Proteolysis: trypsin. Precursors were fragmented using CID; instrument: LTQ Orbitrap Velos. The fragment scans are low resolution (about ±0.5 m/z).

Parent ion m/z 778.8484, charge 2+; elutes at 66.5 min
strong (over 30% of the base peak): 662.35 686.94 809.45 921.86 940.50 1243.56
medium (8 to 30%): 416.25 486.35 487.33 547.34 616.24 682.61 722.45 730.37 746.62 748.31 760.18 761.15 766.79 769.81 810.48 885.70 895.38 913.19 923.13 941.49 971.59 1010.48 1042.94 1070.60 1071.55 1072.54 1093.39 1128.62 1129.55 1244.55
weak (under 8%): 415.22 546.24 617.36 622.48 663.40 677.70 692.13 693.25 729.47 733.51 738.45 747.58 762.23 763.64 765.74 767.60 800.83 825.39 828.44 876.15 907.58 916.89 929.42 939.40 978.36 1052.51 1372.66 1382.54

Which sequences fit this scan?
LAEDGMMFDMLQR
Match confidence: 0.99
Next best: nothing close

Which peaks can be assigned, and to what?
416.25	y3
486.35	b5
547.34	y4
622.48	y10^2+
662.35	y5
663.40	y5 isotope
686.94	y11^2+
722.45	y12^2+
730.37	b7-18
748.31	b7
769.81	precursor-18^2+
809.45	y6
810.48	y6 isotope
895.38	b8
940.50	y7
941.49	y7 isotope
1010.48	b9
1071.55	y8
1072.54	y8 isotope
1128.62	y9
1129.55	y9 isotope
1243.56	y10
1244.55	y10 isotope
1372.66	y11
1382.54	b12